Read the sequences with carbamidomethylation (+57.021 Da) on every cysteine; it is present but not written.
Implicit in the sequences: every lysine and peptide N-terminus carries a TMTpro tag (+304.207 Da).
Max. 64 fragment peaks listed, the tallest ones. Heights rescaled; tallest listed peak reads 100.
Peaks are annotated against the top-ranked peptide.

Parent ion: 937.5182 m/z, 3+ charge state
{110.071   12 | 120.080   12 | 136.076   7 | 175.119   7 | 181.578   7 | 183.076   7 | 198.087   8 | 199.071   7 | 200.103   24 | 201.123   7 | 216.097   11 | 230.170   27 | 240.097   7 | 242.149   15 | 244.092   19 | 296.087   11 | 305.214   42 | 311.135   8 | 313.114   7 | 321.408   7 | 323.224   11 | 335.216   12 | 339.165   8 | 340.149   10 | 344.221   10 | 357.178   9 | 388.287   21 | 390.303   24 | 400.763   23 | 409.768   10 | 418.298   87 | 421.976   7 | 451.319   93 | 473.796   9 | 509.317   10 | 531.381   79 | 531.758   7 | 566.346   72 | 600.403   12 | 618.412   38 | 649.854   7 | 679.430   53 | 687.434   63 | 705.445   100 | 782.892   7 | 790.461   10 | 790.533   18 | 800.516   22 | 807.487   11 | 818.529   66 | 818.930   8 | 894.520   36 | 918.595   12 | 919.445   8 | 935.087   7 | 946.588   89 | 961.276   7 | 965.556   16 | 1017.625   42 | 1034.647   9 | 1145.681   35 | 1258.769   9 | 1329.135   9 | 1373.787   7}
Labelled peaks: {"y1": 451.319, "y2": 566.346, "y3": 679.430, "y4": 807.487, "y5": 894.520, "y6": 965.556, "b1": 418.298, "b2": 531.381, "b3": 618.412, "b4": 705.445, "b5": 818.529, "b6": 946.588, "b7": 1017.625, "b8": 1145.681, "b9": 1258.769, "b10": 1373.787, "y4-NH3": 790.461, "b3-H2O": 600.403, "b4-H2O": 687.434, "b5-H2O": 800.516, "a1": 390.303, "a5": 790.533, "a6": 918.595, "int. QS-H2O": 198.087, "int. QA": 200.103, "int. IS": 201.123, "int. QS": 216.097, "int. LQ": 242.149, "int. DQ": 244.092, "int. QLD": 357.178, "whole tag": 305.214}
Putative IDs: {"LISSLQAQLDQSEQASQLDK": "almost certain"}
Modifications: only the fixed ones
Formula: C108[13C]14H206N28[15N]4O42
Precursor mass error: +0.3 ppm
Intensity explained: 78%
Cleavages seen: 16 of 19
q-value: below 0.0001
Protein: Golgb1 protein (Golgb1, B2RWW2)
Observed mass: 2809.533 Da
Residues the ladder does not order: Q11-Q14

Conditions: The sample material stems from Mus musculus. Recorded for this sample: material: chondrocytes; extract: total protein (unenriched); fraction: 09. Enzymatic digestion was performed using trypsin. Analysis was carried out on Orbitrap Fusion Lumos.